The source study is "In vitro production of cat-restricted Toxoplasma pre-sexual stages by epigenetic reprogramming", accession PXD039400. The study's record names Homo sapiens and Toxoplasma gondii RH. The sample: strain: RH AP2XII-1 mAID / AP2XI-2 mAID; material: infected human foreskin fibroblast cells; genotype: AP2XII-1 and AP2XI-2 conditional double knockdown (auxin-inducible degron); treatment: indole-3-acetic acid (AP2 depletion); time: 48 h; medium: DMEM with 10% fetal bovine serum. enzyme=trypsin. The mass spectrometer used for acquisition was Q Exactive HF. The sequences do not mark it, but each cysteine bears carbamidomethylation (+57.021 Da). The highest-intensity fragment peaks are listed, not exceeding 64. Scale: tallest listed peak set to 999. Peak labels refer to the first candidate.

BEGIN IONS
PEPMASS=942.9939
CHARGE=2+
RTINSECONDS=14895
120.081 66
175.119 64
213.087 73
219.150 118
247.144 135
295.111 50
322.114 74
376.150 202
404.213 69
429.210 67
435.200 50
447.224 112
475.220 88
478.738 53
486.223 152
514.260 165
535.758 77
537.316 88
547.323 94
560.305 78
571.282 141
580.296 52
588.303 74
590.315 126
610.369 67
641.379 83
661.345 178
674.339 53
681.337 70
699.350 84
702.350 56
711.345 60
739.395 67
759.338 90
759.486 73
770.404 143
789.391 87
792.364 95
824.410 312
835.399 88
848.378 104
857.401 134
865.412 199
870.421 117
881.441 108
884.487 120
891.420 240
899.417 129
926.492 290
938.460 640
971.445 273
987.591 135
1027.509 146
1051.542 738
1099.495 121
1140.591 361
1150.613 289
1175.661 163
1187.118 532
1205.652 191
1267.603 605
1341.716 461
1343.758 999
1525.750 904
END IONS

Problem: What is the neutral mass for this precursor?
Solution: (m/z − 1.00728) × 2 = 1883.973 Da.

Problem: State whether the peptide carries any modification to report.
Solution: No reportable modification.

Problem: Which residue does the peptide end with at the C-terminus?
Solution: K = lysine.

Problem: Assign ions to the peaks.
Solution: y4+ (404.213); y6+ +SV (590.315); y7+ +A (661.345); y8+ +Y (824.410); y9+ +N (938.460); y10+ +L (1051.542); y11+ +V (1150.613); y14+ +PDY (1525.750); b2+ +VF (247.144); a2+ (219.150); internal PDY (376.150); internal PDYV (475.220); internal PDYVL (588.303); internal PDYVLN (702.350); Imm-F (120.081)

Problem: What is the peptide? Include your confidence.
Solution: VFLPDYVLNYASVGEAK
Assignment confidence: very strong
Other possibilities: none

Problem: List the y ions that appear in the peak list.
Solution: y4, y6, y7, y8, y9, y10, y11 and y14.

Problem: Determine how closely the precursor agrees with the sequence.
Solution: The m/z should be 942.9907 in theory, so the error is +3.4 ppm.

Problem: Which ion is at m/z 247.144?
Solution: Ion: b2+. m/z: 247.144. Corresponds to the first 2 residues (VF), charge 1+.